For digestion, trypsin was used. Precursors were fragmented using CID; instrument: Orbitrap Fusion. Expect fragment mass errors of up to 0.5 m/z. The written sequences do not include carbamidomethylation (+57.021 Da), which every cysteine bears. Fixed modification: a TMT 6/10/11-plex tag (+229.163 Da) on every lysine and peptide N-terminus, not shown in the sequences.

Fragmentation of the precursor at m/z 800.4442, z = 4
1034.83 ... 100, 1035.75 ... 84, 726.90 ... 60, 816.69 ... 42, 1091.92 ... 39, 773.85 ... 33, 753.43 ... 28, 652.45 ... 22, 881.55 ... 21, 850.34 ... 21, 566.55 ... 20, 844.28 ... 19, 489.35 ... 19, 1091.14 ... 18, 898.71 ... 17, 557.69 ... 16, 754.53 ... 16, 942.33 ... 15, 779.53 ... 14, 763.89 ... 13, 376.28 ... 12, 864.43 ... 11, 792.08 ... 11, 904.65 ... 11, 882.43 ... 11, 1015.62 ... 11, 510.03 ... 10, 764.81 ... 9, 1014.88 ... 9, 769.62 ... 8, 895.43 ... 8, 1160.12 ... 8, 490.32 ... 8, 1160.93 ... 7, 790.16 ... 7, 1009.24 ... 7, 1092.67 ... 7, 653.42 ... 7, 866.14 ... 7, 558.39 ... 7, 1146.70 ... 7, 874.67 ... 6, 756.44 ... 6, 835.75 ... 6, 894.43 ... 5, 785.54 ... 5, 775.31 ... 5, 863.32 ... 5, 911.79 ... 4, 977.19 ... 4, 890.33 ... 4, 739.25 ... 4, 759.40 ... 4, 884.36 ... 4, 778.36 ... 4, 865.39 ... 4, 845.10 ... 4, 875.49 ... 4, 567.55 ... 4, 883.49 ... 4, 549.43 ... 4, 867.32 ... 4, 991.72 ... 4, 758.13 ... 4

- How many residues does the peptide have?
  It contains 21 residues.

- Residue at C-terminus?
  It is lysine (K).

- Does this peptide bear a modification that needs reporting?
  Negative.

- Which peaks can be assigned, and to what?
  b14 2+ at 1034.83, b9 2+ at 726.90, b16 3+ at 773.85, y4 at 753.43, y3 at 652.45, y5 at 881.55, y7 2+ at 566.55, y2 at 489.35, b15 2+ at 1091.14, y4 M+1 at 754.53, y1 at 376.28, y5-NH3 at 864.43, y5 M+1 at 882.43, y6 2+ at 510.03, b16 2+ at 1160.12, y2 M+1 at 490.32, y3 M+1 at 653.42, y12 2+ at 874.67, b6 at 894.43, b13 2+ at 977.19, y5-NH3 M+1 at 865.39

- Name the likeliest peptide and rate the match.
  TGYTLESLKPCLMDLHQTYLK - very strong, 99%

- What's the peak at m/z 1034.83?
  The ion b14 2+ accounts for m/z 1034.83: the first 14 residues (TGYTLESLKPCLMD), charge 2+.

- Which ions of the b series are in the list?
  b6, b9, b13, b14, b15 and b16.

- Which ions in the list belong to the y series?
  y1, y2, y3, y4, y5, y6, y7 and y12.